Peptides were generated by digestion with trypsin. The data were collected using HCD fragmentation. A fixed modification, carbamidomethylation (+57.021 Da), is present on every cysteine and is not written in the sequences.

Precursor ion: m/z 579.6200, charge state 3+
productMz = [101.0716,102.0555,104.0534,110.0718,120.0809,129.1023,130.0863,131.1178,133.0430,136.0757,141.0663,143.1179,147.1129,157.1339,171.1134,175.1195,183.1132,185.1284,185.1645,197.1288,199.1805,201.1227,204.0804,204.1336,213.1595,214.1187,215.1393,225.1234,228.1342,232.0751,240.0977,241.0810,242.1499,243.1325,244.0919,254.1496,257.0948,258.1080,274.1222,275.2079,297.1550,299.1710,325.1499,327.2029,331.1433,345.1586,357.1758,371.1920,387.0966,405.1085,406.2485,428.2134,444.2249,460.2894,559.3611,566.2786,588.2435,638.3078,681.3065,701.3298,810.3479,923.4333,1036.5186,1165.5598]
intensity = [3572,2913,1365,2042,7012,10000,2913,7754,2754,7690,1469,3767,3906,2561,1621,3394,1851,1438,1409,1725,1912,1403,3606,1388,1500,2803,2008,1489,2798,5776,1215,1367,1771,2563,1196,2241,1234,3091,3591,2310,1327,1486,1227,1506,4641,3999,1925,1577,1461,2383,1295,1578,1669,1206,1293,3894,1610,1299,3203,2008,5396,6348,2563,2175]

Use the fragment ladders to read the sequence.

A neutral mass of 1735.838 Da follows from the precursor at m/z 579.6200 with charge 3+.

y ions in order from the C-terminus, measured from water plus a proton (19.018):
y1 147.1129: +128.0951 = K
y2 275.2079: +128.0950 = K
y3 406.2485: +131.0406 = M
y4 566.2786: +160.0301 = C(+57.02)
y5 681.3065: +115.0279 = D
y6 810.3479: +129.0414 = E
y7 923.4333: +113.0854 = L/I
y8 1036.5186: +113.0853 = L/I
y9 1165.5598: +129.0412 = E
The whole peptide (MH+) lies 571.29 above the last y ion, matching a stretch of undetermined residues

The b ions, taken from the N-terminus, build up from a proton (1.007):
b2 274.1222: +273.1149 = a gap consistent with C(+57.02) + L/I, or S + W
b3 345.1586: +71.0364 = A
b4 444.2249: +99.0663 = V
b6 701.3298: +257.1049 = a gap consistent with A + W, or E + Q

Between the cleavages of b 444.2249 and y 1165.5598, by the precursor mass: 128.07 = Q

Reading, N- to C-terminus: (273.1149 Da)AVQELLEDCMKK (unresolved stretches are given as masses). Leu and Ile weigh the same, so both are written L.

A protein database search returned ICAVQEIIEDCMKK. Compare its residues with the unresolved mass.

Gap 273.1149 -> IC[Carbamidomethyl] (273.115)
Its calculated mass is 1735.831 Da, and the precursor gives 1735.838.

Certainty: 99%
Annotated peaks:
mz,ion
101.0716,immonium Q
102.0555,immonium E
104.0534,immonium M
129.1023,y1-H2O
130.0863,y1-NH3
133.0430,immonium C(cam)
147.1129,y1
274.1222,b2
275.2079,y2
299.1710,internal-AVQ
331.1433,internal-CAV
345.1586,b3
357.1758,internal-VQE
371.1920,internal-QEI
387.0966,internal-EDC-H2O
405.1085,internal-EDC
406.2485,y3
428.2134,internal-AVQE
444.2249,b4
566.2786,y4
638.3078,y10-H2O^2
681.3065,y5
701.3298,b6
810.3479,y6
923.4333,y7
1036.5186,y8
1165.5598,y9